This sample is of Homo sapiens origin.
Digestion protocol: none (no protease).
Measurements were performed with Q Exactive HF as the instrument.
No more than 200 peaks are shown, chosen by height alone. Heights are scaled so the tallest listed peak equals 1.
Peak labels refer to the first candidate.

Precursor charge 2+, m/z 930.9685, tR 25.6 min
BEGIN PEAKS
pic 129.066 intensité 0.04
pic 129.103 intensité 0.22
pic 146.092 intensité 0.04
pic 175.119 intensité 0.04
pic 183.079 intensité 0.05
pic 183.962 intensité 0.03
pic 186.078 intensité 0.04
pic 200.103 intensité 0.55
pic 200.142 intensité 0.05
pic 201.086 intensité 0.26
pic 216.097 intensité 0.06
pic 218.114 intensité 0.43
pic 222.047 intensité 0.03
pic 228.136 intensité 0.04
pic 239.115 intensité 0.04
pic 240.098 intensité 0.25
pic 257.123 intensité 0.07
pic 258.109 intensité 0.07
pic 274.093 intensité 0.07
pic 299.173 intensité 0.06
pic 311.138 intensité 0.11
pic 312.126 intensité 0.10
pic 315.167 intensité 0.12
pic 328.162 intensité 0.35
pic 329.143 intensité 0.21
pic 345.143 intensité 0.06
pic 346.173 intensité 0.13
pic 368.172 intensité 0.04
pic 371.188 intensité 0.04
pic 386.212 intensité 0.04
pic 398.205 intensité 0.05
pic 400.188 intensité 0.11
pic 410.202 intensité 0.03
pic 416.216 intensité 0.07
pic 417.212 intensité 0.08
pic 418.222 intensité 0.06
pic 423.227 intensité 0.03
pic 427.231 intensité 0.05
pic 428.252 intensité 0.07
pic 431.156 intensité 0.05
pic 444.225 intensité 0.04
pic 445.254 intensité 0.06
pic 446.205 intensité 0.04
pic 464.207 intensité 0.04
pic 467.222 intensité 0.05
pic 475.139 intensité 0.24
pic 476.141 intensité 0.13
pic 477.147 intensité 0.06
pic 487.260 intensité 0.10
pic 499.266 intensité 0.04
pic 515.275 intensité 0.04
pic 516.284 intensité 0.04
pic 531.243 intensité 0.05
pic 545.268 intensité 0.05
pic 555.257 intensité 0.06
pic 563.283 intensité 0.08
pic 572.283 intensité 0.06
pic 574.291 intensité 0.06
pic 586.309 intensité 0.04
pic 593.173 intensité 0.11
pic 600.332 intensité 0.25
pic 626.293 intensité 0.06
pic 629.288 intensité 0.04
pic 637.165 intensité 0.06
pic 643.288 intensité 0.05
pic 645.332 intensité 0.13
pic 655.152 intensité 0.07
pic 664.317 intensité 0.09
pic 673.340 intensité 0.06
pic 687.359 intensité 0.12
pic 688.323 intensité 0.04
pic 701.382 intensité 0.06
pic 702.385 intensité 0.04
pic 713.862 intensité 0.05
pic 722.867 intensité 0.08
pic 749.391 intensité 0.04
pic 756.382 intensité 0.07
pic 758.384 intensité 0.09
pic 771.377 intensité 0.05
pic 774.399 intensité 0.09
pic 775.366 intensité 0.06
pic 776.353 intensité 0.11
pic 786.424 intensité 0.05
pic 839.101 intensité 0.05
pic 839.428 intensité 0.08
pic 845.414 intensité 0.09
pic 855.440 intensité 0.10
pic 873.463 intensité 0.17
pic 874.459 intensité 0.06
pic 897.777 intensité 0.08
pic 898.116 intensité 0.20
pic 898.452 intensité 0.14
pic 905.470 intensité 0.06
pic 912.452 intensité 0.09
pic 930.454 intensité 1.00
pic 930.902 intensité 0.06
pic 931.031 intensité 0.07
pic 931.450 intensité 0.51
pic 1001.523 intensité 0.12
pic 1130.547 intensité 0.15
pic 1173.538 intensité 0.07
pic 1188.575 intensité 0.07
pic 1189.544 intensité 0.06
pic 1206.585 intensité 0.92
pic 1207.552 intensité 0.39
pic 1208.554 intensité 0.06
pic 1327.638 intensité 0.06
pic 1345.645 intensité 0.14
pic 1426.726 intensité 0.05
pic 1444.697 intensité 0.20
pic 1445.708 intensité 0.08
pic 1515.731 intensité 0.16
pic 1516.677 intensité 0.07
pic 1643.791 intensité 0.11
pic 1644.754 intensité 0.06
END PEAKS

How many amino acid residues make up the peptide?
18 residues long.

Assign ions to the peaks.
y2 +QA: 218.114
y3 +Q: 346.173
y4 +A: 417.212
y5 +V: 516.284
b4: 416.216
b5 +A: 487.260
b6 +L: 600.332
b7 +S: 687.359
b8 +S: 774.399
b9 +V: 873.463
b10 +Q: 1001.523
b11 +E: 1130.547
b13 +SQ: 1345.645
b13^2+: 673.340
b14 +V: 1444.697
b14^2+: 722.867
b15 +A: 1515.731
b15^2+: 758.384
b16 +Q: 1643.791
y2-H2O: 200.103
y2-NH3: 201.086
y3-H2O: 328.162
y3-NH3: 329.143
y4-NH3: 400.188
y5-NH3: 499.266
b4-H2O: 398.205
b8-H2O: 756.382
b9-H2O: 855.440
b13-H2O: 1327.638
b13-H2O^2+: 664.317
b14-H2O: 1426.726
b14-H2O^2+: 713.862
b15-H2O^2+: 749.391
int. QVA: 299.173
int. AKD: 315.167
int. QES: 345.143
int. QVAQ: 427.231
int. KDAL: 428.252
b9 iso1: 874.459
b14 iso1: 1445.708

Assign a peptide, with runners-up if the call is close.
1) TAKDALSSVQESQVAQQA | almost certain

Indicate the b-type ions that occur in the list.
b4, b5, b6, b7, b8, b9, b10, b11, b13, b14, b15 and b16.

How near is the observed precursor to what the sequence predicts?
Compared with the calculated m/z (930.9685), the error amounts to 0.0 ppm.

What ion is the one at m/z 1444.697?
The peak at m/z 1444.697 is the ion b14, which here means the first 14 residues (TAKDALSSVQESQV), charge 1+.

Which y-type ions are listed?
y2, y3, y4 and y5.